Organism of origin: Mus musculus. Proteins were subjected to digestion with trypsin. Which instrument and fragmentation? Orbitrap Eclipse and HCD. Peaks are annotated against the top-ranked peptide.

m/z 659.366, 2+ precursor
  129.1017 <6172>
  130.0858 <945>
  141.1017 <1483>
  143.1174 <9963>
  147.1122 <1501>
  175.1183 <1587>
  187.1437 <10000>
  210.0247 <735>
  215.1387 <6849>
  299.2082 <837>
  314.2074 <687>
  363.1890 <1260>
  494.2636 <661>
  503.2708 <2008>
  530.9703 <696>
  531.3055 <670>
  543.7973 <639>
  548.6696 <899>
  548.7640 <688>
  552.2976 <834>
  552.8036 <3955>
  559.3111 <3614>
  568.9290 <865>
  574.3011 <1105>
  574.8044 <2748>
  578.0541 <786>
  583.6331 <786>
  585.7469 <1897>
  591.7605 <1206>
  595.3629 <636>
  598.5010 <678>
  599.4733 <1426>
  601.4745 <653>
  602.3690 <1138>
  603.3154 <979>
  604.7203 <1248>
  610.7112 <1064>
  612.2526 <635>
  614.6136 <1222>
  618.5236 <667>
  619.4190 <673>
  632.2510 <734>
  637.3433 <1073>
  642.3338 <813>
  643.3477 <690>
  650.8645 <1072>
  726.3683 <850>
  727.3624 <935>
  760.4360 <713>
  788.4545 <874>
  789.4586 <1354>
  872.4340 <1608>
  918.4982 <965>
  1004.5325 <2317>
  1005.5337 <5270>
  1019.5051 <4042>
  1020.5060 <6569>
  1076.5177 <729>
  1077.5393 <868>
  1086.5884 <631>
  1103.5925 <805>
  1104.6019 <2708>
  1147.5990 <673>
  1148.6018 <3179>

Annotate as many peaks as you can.
y1 147.1122; y3 363.1890; y5 559.3111; y7 788.4545; y9 1004.5325; y10 1103.5925; y10²⁺ 552.2976; b2 215.1387; b3 314.2074; y1-H2O 129.1017; y1-NH3 130.0858; y6-H2O 642.3338; y10-NH3 1086.5884; y10-NH3²⁺ 543.7973; a2 187.1437; precursor-NH3²⁺ 650.8645

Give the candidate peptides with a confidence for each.
  TLVSEKTPVSEK - high, 99%

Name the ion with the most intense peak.
The signal at m/z 187.1437 is annotated a2: the first 2 residues (TL), charge 1+, minus CO.